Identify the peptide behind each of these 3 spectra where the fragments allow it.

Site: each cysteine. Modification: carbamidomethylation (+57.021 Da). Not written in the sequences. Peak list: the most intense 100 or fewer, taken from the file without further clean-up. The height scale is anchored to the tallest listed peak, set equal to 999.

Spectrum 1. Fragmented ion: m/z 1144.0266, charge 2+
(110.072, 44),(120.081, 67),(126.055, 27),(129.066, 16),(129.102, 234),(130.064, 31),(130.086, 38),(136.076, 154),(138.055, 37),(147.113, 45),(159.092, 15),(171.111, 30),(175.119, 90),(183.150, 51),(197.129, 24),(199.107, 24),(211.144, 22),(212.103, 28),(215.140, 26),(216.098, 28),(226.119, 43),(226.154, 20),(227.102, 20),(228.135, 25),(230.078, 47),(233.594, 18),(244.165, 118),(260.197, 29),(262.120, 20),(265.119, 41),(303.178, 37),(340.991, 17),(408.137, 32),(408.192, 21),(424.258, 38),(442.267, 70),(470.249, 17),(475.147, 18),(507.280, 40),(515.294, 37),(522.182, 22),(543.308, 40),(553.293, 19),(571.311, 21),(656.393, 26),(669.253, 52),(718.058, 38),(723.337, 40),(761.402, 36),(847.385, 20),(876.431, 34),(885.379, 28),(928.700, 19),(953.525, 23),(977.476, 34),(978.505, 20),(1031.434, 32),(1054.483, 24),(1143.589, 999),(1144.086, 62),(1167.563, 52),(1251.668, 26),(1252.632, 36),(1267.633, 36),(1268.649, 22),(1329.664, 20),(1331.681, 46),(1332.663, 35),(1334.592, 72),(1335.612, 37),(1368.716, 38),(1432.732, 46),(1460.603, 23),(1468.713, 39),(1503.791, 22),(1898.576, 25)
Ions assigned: 120.081 = F immonium, 129.102 = y1-H2O, 130.086 = y1-NH3, 136.076 = Y immonium, 147.113 = y1, 226.154 = y2-H2O, 244.165 = y2, 265.119 = a2, 408.137 = b3, 424.258 = y4-H2O, 442.267 = y4, 522.182 = b4, 543.308 = y5, 656.393 = y6, 669.253 = b5, 953.525 = y9-CH4SO, 1331.681 = y12, 1432.732 = y13, 1503.791 = y14
Hits:
- YEDNFDATSNLS[Formyl]VM[Oxidation]ITPTPK	uncertain
- YEDNFDATS[Formyl]NLSVM[Oxidation]ITPTPK	uncertain

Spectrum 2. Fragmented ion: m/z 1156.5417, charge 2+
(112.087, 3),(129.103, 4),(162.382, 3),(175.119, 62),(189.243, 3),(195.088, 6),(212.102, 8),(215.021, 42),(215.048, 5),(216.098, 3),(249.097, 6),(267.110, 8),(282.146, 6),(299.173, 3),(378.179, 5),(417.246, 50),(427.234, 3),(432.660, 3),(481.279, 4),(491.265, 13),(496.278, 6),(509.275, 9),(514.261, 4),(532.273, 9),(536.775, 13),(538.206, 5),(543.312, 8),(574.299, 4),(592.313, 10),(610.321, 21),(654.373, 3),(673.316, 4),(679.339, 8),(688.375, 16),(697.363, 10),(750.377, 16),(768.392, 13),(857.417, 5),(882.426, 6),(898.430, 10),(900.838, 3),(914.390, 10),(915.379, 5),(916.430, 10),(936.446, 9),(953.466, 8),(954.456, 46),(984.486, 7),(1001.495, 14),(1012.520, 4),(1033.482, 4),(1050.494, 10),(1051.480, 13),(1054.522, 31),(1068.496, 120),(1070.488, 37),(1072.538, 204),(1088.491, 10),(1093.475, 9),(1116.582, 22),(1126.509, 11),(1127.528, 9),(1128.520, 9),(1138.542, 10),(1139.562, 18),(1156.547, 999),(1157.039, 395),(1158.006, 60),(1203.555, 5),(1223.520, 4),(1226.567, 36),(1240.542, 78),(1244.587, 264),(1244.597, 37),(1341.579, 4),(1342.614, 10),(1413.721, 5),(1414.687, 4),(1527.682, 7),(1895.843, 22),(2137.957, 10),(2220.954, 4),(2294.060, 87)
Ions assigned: 112.087 = R-NH3 immonium, 175.119 = y1, 212.102 = b3, 282.146 = internal-PPS, 378.179 = b5-H2O, 417.246 = y3, 481.279 = a6, 491.265 = b6-H2O, 496.278 = internal-PPSLT, 509.275 = b6, 514.261 = y4-H2O, 532.273 = y4, 592.313 = b7-H2O, 610.321 = b7, 679.339 = b8-H2O, 688.375 = y5, 697.363 = b8, 750.377 = b9-H2O, 768.392 = b9, 882.426 = b10, 936.446 = b11-NH3, 953.466 = b11, 984.486 = y8-NH3, 1001.495 = y8, 1050.494 = b12-H2O, 1051.480 = b12-NH3, 1054.522 = y9-H2O, 1068.496 = b12, 1072.538 = y9, 1156.547 = precursor^2, 1157.039 = precursor^2 M+1, 1223.520 = b14-NH3, 1226.567 = y11-H2O, 1240.542 = b14, 1244.587 = y11, 1527.682 = y14-NH3, 1895.843 = b20, 2137.957 = b22
Hits:
- GGPPSLTSANAN[Deamidated]GDAPSERDIER	secure
Theoretical neutral mass: 2311.0676 Da
From protein: Glutamate decarboxylase (LOC100831298, I1GNX4)
Protein positions: 453-475
Taxon: Brachypodium distachyon

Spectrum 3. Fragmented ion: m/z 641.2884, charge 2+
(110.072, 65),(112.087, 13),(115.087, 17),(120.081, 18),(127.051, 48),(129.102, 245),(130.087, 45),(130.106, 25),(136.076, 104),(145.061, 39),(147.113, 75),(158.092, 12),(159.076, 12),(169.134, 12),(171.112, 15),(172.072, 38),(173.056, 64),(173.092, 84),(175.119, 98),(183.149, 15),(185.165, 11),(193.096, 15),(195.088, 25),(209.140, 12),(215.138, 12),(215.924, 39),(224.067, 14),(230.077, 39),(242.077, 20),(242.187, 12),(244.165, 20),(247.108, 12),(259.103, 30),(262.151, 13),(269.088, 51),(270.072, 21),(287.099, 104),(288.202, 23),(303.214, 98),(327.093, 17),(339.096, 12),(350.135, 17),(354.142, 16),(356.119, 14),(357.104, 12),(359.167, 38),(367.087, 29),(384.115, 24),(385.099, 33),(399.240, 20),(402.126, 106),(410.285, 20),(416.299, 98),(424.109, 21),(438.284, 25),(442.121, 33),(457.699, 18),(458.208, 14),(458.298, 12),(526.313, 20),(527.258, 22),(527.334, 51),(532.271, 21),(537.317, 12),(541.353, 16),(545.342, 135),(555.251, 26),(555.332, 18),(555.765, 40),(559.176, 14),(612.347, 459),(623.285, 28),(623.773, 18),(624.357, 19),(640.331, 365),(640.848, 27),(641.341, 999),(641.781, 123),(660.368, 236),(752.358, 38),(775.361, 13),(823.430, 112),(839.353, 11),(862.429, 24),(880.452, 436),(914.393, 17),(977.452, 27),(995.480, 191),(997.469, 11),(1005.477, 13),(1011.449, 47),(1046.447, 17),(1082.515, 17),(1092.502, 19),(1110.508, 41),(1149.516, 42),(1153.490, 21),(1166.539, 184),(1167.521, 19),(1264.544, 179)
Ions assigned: 112.087 = R-NH3 immonium, 129.102 = y1-H2O, 130.087 = y1-NH3, 130.106 = y1-H2O M+1, 136.076 = Y immonium, 145.061 = internal-GN[Deamidated]-CO, 147.113 = y1, 172.072 = b2, 173.056 = internal-GN[Deamidated], 259.103 = a3, 269.088 = b3-H2O, 270.072 = b3-NH3, 287.099 = b3, 303.214 = y2, 384.115 = b4-H2O, 385.099 = b4-NH3, 402.126 = b4, 416.299 = y3, 442.121 = b5-NH3, 527.334 = y4-H2O, 545.342 = y4, 660.368 = y5, 823.430 = y6, 880.452 = y7, 995.480 = y8, 1092.502 = y9-H2O, 1110.508 = y9, 1149.516 = y10-H2O, 1167.521 = y10
Hits:
- NGN[Deamidated]DGYDEIRK	probable
- N[Deamidated]GNDGYDEIRK	outside chance
Theoretical neutral mass: 1280.5633 Da
From protein: transketolase (LOC100837200, I1H1V5)
Protein positions: 296-306
Taxon: Brachypodium distachyon

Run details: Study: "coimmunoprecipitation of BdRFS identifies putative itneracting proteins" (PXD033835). The sample originates from Brachypodium distachyon. The sample was digested using trypsin. Which instrument? Q Exactive HF. The software merged each recognised isotope cluster into one peak at charge 1.